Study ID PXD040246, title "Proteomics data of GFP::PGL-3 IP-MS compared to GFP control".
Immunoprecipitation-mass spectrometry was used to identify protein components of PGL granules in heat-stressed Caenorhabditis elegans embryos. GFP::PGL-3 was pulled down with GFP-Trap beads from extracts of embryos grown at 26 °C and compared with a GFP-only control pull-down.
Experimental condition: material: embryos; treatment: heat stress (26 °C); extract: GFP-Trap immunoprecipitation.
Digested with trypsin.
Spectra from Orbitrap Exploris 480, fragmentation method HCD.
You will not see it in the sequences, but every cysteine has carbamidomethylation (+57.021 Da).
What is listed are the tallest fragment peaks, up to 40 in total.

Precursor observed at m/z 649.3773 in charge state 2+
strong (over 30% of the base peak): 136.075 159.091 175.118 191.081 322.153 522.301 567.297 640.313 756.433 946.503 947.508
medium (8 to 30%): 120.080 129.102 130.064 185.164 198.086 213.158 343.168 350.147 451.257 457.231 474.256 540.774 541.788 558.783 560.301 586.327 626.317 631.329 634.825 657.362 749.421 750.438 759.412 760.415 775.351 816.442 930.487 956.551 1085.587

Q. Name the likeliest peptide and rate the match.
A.
#1 LVETVVAPVSGAR [very strong, 99%]

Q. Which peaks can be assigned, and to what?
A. 175.118 y(1), 586.327 y(6), 657.362 y(7), 756.433 y(8), 956.551 y(10), 1085.587 y(11), 213.158 b(2), 185.164 a(2)

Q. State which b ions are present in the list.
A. b2.

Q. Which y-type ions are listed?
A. y1, y6, y7, y8, y10 and y11.

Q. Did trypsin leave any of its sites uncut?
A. It has none.

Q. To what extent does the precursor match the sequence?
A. We calculate m/z 649.3774, so the error is -0.1 ppm.